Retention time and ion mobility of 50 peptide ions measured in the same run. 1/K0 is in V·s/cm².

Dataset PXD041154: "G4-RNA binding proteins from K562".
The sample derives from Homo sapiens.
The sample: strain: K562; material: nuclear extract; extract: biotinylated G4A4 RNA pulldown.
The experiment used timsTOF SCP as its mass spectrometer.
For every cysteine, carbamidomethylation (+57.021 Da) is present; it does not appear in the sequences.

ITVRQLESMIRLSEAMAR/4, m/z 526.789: 39.9 min, 1/K0 0.798
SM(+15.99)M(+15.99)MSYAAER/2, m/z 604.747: 13.4 min, 1/K0 0.893
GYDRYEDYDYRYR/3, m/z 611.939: 18.4 min, 1/K0 0.868
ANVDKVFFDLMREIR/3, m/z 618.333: 41.6 min, 1/K0 0.868
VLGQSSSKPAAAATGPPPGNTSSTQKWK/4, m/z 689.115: 14.3 min, 1/K0 1.012
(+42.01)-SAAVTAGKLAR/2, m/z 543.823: 17.3 min, 1/K0 0.899
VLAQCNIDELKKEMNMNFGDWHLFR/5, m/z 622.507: 40.4 min, 1/K0 0.884
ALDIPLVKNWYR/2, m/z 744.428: 34.4 min, 1/K0 1.057
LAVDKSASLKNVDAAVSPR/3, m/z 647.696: 19.0 min, 1/K0 0.909
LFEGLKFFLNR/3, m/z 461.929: 40.2 min, 1/K0 0.750
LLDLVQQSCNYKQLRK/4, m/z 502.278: 21.6 min, 1/K0 0.771
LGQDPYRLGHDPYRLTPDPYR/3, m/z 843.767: 22.6 min, 1/K0 0.975
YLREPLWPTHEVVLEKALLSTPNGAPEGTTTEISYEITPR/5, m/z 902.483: 36.0 min, 1/K0 1.130
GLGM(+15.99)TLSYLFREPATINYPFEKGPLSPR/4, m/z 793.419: 41.7 min, 1/K0 1.038
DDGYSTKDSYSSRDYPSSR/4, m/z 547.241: 13.7 min, 1/K0 0.836
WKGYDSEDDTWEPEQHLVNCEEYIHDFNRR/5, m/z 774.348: 29.5 min, 1/K0 0.940
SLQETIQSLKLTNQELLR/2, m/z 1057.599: 35.1 min, 1/K0 1.281
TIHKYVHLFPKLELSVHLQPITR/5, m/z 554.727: 28.0 min, 1/K0 0.890
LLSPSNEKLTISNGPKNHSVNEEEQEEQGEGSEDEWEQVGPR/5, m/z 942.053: 22.8 min, 1/K0 1.095
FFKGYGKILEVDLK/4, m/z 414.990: 27.9 min, 1/K0 0.773
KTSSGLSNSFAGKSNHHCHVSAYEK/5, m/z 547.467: 10.2 min, 1/K0 0.832
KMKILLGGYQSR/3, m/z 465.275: 17.7 min, 1/K0 0.792
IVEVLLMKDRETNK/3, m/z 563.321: 20.2 min, 1/K0 0.806
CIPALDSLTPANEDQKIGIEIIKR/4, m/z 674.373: 31.9 min, 1/K0 0.944
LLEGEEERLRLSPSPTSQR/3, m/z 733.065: 20.6 min, 1/K0 0.935
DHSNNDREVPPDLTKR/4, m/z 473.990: 12.0 min, 1/K0 0.783
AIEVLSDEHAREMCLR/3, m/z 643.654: 21.4 min, 1/K0 0.902
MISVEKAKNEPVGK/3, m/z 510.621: 11.9 min, 1/K0 0.796
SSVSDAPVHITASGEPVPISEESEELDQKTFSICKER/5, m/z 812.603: 28.0 min, 1/K0 1.026
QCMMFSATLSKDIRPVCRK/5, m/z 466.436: 23.0 min, 1/K0 0.749
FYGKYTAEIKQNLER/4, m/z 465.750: 21.8 min, 1/K0 0.820
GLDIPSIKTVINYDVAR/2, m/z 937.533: 35.2 min, 1/K0 1.178
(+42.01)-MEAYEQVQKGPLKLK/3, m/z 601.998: 28.0 min, 1/K0 0.867
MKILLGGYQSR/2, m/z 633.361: 21.9 min, 1/K0 0.965
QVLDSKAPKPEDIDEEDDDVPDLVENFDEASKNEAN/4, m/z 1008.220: 32.8 min, 1/K0 0.910
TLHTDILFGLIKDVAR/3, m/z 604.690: 40.9 min, 1/K0 0.902
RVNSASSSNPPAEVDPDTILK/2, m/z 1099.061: 22.2 min, 1/K0 1.184
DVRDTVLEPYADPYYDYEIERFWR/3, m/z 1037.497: 41.8 min, 1/K0 1.031
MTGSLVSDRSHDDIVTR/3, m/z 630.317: 16.1 min, 1/K0 0.882
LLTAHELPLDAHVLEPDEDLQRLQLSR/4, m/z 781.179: 32.6 min, 1/K0 1.028
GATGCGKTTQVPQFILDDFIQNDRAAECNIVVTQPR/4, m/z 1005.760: 38.2 min, 1/K0 1.144
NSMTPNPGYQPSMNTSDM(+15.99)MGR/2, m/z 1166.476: 20.9 min, 1/K0 1.178
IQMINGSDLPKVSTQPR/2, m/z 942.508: 23.9 min, 1/K0 1.175
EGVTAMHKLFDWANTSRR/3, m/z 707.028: 27.9 min, 1/K0 0.946
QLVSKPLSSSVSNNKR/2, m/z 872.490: 11.5 min, 1/K0 1.100
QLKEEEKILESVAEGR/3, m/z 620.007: 26.8 min, 1/K0 0.906
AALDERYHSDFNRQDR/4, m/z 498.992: 13.9 min, 1/K0 0.793
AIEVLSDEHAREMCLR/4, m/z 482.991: 21.4 min, 1/K0 0.800
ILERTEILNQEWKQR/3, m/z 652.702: 21.7 min, 1/K0 0.924
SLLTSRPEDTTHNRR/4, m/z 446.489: 10.9 min, 1/K0 0.710